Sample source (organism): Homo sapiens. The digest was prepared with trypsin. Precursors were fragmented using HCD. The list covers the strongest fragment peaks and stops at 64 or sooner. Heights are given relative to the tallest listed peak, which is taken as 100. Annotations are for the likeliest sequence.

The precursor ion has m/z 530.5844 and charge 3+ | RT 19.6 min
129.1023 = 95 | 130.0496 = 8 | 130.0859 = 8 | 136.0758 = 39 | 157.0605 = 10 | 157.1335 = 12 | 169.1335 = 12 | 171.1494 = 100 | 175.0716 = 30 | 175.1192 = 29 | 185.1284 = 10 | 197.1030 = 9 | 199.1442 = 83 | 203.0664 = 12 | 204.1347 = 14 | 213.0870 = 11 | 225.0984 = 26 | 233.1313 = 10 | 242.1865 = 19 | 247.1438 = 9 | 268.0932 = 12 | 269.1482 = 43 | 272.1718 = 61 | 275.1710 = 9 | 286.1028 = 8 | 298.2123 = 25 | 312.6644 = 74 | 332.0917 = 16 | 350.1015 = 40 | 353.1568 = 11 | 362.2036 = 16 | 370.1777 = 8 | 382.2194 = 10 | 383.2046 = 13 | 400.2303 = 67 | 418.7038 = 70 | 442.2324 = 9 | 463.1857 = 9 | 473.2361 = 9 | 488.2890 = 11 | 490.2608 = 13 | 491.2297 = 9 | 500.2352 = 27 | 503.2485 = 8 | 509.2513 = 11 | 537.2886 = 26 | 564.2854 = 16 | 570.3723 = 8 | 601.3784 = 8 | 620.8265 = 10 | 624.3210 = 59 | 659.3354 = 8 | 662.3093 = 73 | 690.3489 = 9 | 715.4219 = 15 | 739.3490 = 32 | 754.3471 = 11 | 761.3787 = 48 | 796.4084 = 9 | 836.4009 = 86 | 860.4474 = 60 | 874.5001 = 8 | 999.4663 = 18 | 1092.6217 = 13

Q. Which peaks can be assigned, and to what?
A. {"y1+ +R": 175.1192, "y2+ +P": 272.1718, "y3+ +Q": 400.2303, "y4+ +H": 537.2886, "y4++": 269.1482, "y5+ +S": 624.3210, "y5++": 312.6644, "y6+ +D": 739.3490, "y6++": 370.1777, "y7+ +P": 836.4009, "y7++": 418.7038, "y8+ +Y": 999.4663, "y8++": 500.2352, "y9++ +K": 564.2854, "y10++ +L": 620.8265, "b2+ +DS": 203.0664, "b3+ +M[Oxidation]": 350.1015, "b4+ +L": 463.1857, "b6+ +KY": 754.3471, "y3-H2O+": 382.2194, "y3-NH3+": 383.2046, "y8-H2O++": 491.2297, "b3-CH4SO+": 286.1028, "b3-H2O+": 332.0917, "b6-CH4SO+": 690.3489, "a2+": 175.0716, "precursor-CH4SO+++": 509.2513, "internal-SH-CO": 197.1030, "internal-PD": 213.0870, "internal-SH": 225.0984, "internal-LK": 242.1865, "internal-SHQ": 353.1568, "immonium Y": 136.0758}

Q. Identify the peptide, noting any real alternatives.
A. DSM[Oxidation]LKYPDSHQPR - confident, 99%